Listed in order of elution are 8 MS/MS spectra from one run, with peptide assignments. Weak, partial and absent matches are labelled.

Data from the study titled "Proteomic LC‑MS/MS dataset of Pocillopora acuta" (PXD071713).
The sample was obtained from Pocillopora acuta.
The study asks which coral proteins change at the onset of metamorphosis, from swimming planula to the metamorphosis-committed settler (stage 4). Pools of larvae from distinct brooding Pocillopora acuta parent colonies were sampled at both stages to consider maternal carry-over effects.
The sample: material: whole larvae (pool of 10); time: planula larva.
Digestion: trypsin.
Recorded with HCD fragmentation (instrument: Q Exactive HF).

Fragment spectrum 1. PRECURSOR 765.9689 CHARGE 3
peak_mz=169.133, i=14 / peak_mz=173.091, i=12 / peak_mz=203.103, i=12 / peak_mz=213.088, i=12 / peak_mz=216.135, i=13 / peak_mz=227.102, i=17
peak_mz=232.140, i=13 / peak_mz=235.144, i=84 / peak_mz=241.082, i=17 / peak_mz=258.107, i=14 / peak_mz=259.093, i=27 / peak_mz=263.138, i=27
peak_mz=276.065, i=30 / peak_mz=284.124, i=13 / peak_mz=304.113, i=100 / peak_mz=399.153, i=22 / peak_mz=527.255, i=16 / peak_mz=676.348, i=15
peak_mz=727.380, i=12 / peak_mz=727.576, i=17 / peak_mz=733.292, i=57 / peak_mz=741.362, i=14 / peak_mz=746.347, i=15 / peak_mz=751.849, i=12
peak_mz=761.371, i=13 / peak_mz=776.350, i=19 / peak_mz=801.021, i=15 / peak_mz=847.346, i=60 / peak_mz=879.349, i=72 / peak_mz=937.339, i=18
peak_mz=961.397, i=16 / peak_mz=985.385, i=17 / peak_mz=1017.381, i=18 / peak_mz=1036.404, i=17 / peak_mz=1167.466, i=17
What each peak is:
m/z 235.14: a2
m/z 879.35: y15(2+)
m/z 847.35: y15-CH4SO(2+)
m/z 733.29: y6
m/z 263.14: b2
m/z 399.15: int. DPGE
m/z 284.12: int. PGE
m/z 232.14: y2
Peptide call: YVC[Carbamidomethyl]DPGEDKMYGM[Oxidation]PDC[Carbamidomethyl]EGR as its M+1 isotope
ID confidence: good, 85%
Chemical formula: C93H139N25O35S4

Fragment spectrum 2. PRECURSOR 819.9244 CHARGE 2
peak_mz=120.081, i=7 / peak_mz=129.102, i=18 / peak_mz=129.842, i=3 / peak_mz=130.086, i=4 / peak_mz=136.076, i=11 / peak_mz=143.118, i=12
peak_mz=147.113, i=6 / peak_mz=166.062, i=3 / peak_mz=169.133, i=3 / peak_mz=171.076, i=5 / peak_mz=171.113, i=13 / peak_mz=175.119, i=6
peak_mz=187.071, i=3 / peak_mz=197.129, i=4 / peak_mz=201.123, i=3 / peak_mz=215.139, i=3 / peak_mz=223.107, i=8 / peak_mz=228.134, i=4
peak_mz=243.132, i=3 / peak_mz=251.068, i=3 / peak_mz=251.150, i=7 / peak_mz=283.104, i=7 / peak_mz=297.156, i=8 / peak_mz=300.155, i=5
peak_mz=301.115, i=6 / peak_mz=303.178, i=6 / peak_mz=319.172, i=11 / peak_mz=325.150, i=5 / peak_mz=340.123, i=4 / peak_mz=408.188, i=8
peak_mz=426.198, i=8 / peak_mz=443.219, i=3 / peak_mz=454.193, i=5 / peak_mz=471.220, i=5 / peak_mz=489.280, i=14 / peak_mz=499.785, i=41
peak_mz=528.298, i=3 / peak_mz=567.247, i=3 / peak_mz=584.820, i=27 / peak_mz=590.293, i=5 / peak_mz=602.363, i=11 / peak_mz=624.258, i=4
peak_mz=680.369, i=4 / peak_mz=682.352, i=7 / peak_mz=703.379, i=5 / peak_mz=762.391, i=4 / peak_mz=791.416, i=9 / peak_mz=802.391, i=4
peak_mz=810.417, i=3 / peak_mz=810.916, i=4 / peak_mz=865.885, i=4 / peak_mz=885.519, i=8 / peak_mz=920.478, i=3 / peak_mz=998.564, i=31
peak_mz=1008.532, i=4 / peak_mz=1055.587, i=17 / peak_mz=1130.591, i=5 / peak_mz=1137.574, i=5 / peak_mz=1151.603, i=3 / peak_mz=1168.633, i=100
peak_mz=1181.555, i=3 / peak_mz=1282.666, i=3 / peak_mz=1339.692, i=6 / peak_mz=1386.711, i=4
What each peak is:
m/z 1168.63: y12
m/z 499.79: y10(2+)
m/z 998.56: y10
m/z 584.82: y12(2+)
m/z 1055.59: y11
m/z 489.28: y5
m/z 171.11: b2
m/z 143.12: a2
m/z 319.17: y3
m/z 602.36: y6
m/z 791.42: y16(2+)
m/z 885.52: y9
m/z 283.10: int. EGN-H2O
m/z 301.12: int. EGN
m/z 1339.69: y14
m/z 175.12: y1
m/z 300.16: b3
m/z 454.19: b5-NH3
m/z 171.08: int. P[Oxidation]G
m/z 471.22: b5
m/z 810.92: p-H2O(2+)
m/z 624.26: b7-NH3
m/z 201.12: int. IS
m/z 1151.60: y12-NH3
m/z 567.25: b6-NH3
m/z 528.30: y11(2+)
m/z 215.14: int. LE-CO
m/z 187.07: int. EG
m/z 1282.67: y13
m/z 243.13: int. LE
Peptide call: GLEGNP[Oxidation]GP[Oxidation]P[Oxidation]GIIGISGR
ID confidence: fair, 75%

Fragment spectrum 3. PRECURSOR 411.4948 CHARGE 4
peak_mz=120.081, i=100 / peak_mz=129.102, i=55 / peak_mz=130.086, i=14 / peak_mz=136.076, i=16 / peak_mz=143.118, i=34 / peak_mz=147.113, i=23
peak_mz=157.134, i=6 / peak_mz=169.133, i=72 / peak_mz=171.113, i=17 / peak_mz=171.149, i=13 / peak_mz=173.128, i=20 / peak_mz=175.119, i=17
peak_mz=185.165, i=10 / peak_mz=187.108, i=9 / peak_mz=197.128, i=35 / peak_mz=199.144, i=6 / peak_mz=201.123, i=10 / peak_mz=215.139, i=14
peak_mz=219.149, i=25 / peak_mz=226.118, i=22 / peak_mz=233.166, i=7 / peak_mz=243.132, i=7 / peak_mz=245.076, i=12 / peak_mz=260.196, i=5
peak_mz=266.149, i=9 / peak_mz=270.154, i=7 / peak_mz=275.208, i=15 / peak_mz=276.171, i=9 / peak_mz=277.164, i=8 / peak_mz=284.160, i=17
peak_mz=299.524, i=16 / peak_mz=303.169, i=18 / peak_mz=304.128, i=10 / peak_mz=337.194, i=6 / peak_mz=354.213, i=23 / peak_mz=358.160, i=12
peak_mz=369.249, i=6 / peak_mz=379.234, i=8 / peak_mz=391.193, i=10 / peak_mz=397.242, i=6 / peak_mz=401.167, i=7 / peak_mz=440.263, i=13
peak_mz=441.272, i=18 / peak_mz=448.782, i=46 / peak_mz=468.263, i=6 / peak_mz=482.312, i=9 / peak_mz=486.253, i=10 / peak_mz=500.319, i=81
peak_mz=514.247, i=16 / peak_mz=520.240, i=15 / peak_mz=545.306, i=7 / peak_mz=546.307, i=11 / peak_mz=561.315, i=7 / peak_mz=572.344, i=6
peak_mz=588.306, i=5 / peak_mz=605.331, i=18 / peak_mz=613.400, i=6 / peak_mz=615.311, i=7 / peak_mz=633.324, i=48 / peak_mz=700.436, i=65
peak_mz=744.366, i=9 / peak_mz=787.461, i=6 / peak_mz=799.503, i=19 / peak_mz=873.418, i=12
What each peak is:
m/z 120.08: immonium F
m/z 500.32: y4
m/z 169.13: int. PV-CO
m/z 700.44: y6
m/z 129.10: y1-H2O
m/z 633.32: b5
m/z 448.78: y8(2+)
m/z 197.13: int. PV
m/z 354.21: int. PQK
m/z 147.11: y1
m/z 226.12: int. PQ
m/z 173.13: int. SI-CO
m/z 799.50: y7
m/z 605.33: a5
m/z 284.16: int. PVS
m/z 299.52: y8(3+)
m/z 520.24: b4
m/z 275.21: y2
m/z 130.09: y1-NH3
m/z 215.14: int. EI-CO
m/z 245.08: int. DE
m/z 358.16: int. DEI
m/z 391.19: b3
m/z 201.12: int. SI
m/z 486.25: int. KDEI
m/z 266.15: int. PVS-H2O
m/z 187.11: int. VS
m/z 482.31: y4-H2O
m/z 276.17: b2
m/z 615.31: b5-H2O
m/z 243.13: int. EI
m/z 613.40: y5
m/z 397.24: int. IPVS
Peptide call: FKDEIIPVSIPQKK as its M+1 isotope
ID confidence: firm, 99%
Chemical formula: C77H128N18O21

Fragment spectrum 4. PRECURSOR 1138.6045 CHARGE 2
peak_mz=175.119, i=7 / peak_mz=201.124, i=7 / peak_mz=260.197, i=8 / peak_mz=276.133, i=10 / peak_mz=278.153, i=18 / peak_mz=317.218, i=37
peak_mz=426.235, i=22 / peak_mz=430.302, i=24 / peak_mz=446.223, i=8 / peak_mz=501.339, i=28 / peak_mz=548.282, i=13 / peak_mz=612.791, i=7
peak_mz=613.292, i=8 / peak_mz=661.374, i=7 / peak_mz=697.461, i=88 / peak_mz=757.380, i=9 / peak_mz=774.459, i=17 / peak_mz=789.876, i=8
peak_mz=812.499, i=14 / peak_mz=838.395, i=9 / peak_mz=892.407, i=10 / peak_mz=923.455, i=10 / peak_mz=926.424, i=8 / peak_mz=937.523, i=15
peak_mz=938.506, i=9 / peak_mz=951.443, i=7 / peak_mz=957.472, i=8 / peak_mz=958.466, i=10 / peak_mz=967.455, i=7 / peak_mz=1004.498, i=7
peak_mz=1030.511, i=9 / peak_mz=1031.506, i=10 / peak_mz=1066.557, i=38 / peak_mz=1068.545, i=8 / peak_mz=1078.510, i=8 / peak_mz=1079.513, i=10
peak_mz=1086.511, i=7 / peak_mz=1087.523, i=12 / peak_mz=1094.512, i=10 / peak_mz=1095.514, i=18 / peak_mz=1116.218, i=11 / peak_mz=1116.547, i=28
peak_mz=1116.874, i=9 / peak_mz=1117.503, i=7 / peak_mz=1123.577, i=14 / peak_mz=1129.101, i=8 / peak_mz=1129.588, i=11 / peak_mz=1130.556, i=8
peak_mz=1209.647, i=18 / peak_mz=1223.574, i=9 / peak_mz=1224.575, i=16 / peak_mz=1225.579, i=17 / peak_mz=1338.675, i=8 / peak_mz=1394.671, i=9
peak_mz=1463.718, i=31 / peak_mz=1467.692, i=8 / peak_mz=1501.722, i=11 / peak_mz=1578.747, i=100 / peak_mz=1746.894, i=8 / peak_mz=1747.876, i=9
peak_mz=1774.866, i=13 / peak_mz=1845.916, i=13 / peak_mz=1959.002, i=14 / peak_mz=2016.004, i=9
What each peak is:
m/z 1578.75: b13
m/z 697.46: y7
m/z 1066.56: b8
m/z 317.22: y3
m/z 1463.72: b12
m/z 501.34: y5
m/z 430.30: y4
m/z 1209.65: y12
m/z 774.46: b6
m/z 937.52: b7
m/z 1123.58: b9
m/z 1959.00: b17
m/z 1845.92: b16
m/z 1774.87: b15
m/z 548.28: b4
m/z 1129.59: p-NH3(2+)
m/z 923.46: b16(2+)
m/z 838.40: b14(2+)
m/z 2016.00: b18
m/z 260.20: y2
m/z 789.88: b13(2+)
m/z 1129.10: p-H2O(2+)
Peptide call: YRVELLYEGPQDDPVALGIK as its M+1 isotope
ID confidence: firm, 99%
Chemical formula: C104H163N25O32

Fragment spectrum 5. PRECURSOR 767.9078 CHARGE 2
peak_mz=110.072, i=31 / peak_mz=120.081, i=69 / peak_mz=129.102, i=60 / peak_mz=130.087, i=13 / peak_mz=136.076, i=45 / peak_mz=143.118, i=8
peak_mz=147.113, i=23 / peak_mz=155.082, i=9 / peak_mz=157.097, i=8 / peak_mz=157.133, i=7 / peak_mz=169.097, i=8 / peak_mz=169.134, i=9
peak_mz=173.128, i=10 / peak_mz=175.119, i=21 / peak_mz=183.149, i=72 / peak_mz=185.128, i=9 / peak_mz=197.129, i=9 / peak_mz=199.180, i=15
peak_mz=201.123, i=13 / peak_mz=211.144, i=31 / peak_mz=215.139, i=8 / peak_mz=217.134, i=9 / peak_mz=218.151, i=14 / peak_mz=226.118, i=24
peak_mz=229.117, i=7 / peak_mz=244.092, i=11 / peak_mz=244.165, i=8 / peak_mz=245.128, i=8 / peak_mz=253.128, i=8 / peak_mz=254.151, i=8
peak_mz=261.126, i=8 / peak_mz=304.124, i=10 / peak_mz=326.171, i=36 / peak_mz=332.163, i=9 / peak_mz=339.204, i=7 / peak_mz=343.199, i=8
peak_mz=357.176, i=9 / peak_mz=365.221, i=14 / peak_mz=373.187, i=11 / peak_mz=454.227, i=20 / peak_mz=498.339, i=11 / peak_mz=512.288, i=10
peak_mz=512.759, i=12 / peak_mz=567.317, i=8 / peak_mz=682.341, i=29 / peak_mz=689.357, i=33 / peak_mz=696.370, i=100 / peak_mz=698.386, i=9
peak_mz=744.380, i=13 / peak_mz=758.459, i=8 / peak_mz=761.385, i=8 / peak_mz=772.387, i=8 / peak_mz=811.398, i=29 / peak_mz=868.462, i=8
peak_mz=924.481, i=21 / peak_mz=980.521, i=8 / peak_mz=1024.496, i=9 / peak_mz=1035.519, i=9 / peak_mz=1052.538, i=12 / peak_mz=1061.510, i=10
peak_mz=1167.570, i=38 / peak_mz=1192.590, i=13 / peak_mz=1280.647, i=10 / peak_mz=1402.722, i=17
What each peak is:
m/z 696.37: y6
m/z 183.15: int. PL-CO
m/z 120.08: immonium F
m/z 129.10: a2
m/z 1167.57: y10
m/z 326.17: int. PLD
m/z 689.36: y12(2+)
m/z 211.14: int. PL
m/z 682.34: int. PLDQLD
m/z 811.40: y7
m/z 147.11: y1
m/z 924.48: y8
m/z 454.23: y8-NH3(2+)
m/z 218.15: y2
m/z 365.22: y3
m/z 201.12: y2-NH3
m/z 130.09: y1-NH3
m/z 1052.54: y9
m/z 244.09: int. DQ
m/z 1280.65: y11
m/z 512.29: y4
m/z 332.16: int. PSF
m/z 197.13: int. VP
m/z 1035.52: y9-NH3
m/z 169.13: int. VP-CO
m/z 357.18: int. LDQ
m/z 254.15: b3
m/z 567.32: int. PLDQL
m/z 157.10: b2
m/z 229.12: int. LD
Peptide call: GVPLDQLDPSFFAK as its M+1 isotope
ID confidence: firm, 99%
Chemical formula: C72H108N16O21

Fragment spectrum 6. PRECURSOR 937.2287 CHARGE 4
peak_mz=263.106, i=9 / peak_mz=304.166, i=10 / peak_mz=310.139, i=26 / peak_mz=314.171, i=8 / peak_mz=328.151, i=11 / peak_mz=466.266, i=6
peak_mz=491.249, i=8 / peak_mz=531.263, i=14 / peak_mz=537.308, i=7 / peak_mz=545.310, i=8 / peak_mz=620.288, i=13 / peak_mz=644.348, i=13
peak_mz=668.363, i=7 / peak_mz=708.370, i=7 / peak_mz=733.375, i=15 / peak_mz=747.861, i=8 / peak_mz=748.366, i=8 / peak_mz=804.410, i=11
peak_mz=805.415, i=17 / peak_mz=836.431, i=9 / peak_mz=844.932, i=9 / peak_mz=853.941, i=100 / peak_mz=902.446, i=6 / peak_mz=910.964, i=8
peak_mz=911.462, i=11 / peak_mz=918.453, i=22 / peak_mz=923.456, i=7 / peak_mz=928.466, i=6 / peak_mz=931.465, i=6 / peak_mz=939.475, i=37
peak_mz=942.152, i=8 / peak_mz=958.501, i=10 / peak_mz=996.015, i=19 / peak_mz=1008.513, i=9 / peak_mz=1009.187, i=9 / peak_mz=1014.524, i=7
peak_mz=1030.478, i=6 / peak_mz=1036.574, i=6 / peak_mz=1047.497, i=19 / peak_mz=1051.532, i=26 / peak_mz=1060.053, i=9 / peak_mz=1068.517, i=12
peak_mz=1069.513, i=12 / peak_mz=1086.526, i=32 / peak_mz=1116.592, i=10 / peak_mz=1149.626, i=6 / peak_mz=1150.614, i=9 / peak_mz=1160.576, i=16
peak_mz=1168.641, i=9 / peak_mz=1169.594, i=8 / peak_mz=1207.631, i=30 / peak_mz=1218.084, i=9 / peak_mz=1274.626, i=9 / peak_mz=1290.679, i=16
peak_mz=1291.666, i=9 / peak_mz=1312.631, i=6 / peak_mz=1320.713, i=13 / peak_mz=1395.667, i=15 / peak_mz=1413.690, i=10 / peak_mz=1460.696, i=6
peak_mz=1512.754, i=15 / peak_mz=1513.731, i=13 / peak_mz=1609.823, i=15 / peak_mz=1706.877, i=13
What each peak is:
m/z 853.94: y15(2+)
m/z 939.48: y17(2+)
m/z 1086.53: b9
m/z 1207.63: y22-H2O(2+)
m/z 310.14: int. PET-H2O
m/z 1051.53: y19-NH3(2+)
m/z 996.02: y18(2+)
m/z 805.42: y14(2+)
m/z 1609.82: y14
m/z 1395.67: b12-H2O
m/z 1706.88: y15
m/z 1069.51: b9-H2O iso1
m/z 1068.52: b9-H2O
m/z 328.15: int. PET
m/z 911.46: y16(2+) iso1
m/z 1116.59: y20(2+)
m/z 304.17: b3
m/z 836.43: b7
m/z 1060.05: y19(2+)
m/z 844.93: y15-H2O(2+)
m/z 910.96: y16(2+)
m/z 545.31: b5
m/z 668.36: int. PETVIQ
m/z 708.37: b6
m/z 923.46: b8
m/z 537.31: y5
m/z 466.27: y4
m/z 902.45: y16-NH3(2+)
m/z 1149.63: y10
m/z 1312.63: b11
Peptide call: FGVIQYQSYPETVIQLGNPPFTDDKQLQATFAK as its M+2 isotope
ID confidence: firm, 99%
Chemical formula: C173H259N41O52

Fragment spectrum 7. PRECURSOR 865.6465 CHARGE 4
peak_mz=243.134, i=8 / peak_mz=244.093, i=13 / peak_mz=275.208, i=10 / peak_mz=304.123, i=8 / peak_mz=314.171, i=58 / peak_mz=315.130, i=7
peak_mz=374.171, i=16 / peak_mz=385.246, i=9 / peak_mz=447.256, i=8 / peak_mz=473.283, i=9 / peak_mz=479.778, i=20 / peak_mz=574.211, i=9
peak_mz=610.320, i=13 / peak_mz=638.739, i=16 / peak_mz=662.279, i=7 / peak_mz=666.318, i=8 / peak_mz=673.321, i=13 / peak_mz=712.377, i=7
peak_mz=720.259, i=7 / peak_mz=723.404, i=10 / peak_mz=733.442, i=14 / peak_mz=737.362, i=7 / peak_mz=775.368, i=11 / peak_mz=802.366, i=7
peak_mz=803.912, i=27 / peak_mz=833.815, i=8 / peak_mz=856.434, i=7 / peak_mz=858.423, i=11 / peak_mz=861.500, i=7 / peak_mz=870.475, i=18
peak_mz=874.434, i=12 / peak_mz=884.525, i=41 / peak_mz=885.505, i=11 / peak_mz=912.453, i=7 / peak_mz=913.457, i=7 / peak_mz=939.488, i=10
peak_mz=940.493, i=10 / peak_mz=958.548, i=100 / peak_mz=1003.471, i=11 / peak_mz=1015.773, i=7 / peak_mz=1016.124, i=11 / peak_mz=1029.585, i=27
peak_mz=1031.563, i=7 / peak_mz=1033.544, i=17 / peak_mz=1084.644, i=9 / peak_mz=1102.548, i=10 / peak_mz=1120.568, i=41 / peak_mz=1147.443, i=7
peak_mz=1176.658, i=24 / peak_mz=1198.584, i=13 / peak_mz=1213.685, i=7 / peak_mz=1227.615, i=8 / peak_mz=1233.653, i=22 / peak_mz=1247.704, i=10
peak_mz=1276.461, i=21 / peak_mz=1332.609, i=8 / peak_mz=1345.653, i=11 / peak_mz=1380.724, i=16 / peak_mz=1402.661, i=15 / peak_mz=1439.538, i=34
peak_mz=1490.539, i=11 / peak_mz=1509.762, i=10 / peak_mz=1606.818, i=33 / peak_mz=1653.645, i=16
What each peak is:
m/z 314.17: b3
m/z 1120.57: y9
m/z 1606.82: y13
m/z 803.91: y13(2+)
m/z 1233.65: y10
m/z 870.48: y7
m/z 1033.54: y8
m/z 1380.72: y11
m/z 374.17: int. PEF
m/z 610.32: y5
m/z 275.21: y2
m/z 723.40: y6
m/z 1509.76: y12
m/z 1102.55: y9-H2O
m/z 447.26: y4
m/z 913.46: b8-H2O iso1
m/z 912.45: b8-H2O
Peptide call: VVDVPQYEHFDDDEYPEFLSYFLYGDKK as its M+2 isotope
ID confidence: tentative, 60%
Alternative assignments: VVDVPQ[Deamidated]YEHFDDDEYPEFLSYFLYGDKK as its M+1 isotope [speculative, 30%]
The extra dalton could be deamidation or an isotope peak.

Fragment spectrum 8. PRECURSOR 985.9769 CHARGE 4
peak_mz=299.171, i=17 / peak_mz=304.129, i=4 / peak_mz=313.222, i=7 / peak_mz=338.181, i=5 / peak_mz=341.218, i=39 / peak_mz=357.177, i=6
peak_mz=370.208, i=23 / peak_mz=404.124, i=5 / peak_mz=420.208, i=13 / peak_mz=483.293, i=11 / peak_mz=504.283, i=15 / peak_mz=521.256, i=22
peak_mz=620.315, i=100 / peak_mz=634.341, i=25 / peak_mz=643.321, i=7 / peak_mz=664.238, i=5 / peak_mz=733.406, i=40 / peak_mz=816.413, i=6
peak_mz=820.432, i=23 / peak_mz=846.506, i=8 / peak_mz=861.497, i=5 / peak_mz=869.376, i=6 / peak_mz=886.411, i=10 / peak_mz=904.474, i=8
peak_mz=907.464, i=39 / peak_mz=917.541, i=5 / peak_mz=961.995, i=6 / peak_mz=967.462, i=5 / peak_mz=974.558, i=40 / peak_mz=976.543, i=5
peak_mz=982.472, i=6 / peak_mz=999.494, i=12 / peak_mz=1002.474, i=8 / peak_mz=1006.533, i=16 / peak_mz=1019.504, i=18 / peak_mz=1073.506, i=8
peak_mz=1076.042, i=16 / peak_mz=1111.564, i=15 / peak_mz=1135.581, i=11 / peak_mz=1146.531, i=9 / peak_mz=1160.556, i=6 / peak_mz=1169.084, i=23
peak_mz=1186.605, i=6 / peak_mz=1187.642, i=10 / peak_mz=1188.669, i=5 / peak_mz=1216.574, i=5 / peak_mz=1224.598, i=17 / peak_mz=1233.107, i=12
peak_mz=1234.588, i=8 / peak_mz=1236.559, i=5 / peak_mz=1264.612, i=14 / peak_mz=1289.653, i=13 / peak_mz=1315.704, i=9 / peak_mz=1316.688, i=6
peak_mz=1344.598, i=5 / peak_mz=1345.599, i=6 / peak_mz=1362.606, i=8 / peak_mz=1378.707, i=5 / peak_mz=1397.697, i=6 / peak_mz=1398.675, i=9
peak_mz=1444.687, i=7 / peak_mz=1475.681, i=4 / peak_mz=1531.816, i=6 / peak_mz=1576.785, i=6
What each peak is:
m/z 974.56: y10
m/z 733.41: y7
m/z 341.22: int. VGAI
m/z 634.34: y6
m/z 370.21: b4
m/z 1169.08: y22(2+)
m/z 521.26: y5
m/z 1019.50: y19(2+)
m/z 299.17: b3
m/z 1224.60: y23-NH3(2+)
m/z 1076.04: y20(2+)
m/z 1111.56: y21(2+)
m/z 1289.65: y24(2+)
m/z 420.21: y4
m/z 1233.11: y23(2+)
m/z 999.49: b9
m/z 483.29: b5
m/z 1187.64: y12
m/z 886.41: b8
m/z 1146.53: b10
m/z 1362.61: b12
m/z 846.51: y8
m/z 904.47: y17(2+)
m/z 643.32: b6
m/z 1397.70: y26(2+)
m/z 962.00: y18(2+)
m/z 1531.82: y15
m/z 982.47: b9-NH3
m/z 1345.60: b12-NH3
m/z 1160.56: y22-NH3(2+)
m/z 869.38: b8-NH3
m/z 357.18: int. DQL
m/z 917.54: y9
m/z 1344.60: b12-H2O
m/z 404.12: int. C[Carbamidomethyl]DQ
m/z 1475.68: b13
Peptide call: ALNALC[Carbamidomethyl]DQLM[Oxidation]SELQDALDDFETDKNVGAIVITGSEK as its M+1 isotope
ID confidence: firm, 99%
Chemical formula: C166H271N43O63S2